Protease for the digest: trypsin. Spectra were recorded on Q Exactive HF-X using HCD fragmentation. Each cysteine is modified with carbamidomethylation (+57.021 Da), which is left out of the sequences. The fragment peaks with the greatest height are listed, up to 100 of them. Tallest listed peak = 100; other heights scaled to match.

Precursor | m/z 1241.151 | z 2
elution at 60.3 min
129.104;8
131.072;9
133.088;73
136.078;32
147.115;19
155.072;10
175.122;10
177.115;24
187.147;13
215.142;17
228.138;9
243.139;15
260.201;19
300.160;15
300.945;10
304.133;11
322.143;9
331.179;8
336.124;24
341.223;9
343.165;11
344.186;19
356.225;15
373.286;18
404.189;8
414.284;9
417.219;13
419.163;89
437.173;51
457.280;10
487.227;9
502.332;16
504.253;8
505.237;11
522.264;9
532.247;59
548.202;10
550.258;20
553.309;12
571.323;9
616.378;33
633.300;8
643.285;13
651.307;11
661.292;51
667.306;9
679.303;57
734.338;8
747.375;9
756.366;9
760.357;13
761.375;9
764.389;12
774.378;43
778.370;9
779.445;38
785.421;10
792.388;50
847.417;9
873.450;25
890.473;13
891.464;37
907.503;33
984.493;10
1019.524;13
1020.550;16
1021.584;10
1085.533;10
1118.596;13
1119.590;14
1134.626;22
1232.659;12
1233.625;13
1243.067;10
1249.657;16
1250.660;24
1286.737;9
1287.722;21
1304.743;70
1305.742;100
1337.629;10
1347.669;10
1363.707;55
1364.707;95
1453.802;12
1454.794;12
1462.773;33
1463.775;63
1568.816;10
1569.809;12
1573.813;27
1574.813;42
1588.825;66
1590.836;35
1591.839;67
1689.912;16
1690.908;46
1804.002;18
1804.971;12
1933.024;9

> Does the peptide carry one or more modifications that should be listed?
Nope.

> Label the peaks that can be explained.
419.163: b4-H2O
1591.839: y13 iso1
532.247: b5-H2O
679.303: b6
1363.707: y11
661.292: b6-H2O
437.173: b4
792.388: b7
774.378: b7-H2O
1574.813: y13-NH3 iso1
779.445: y6
891.464: b8
1590.836: y13
907.503: y7
1462.773: y12
616.378: y5
136.078: imm. Y
1573.813: y13-NH3
873.450: b8-H2O
336.124: b3
1250.660: y10 iso1
1134.626: y9
550.258: b5
260.201: y2
344.186: TIE internal
147.115: y1
373.286: y3
1249.657: y10
1689.912: y14
502.332: y4
356.225: IEL internal
1118.596: b10
1019.524: b9
890.473: y7-NH3
764.389: a7
651.307: a6
343.165: DNI internal
304.133: GYT-H2O internal
1347.669: b12
322.143: GYT internal
341.223: LVQ internal
522.264: a5
129.104: y1-H2O

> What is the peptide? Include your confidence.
{"DGYTIELVQVNDNIQYNELLK": "99%"}

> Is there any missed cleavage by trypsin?
There are none.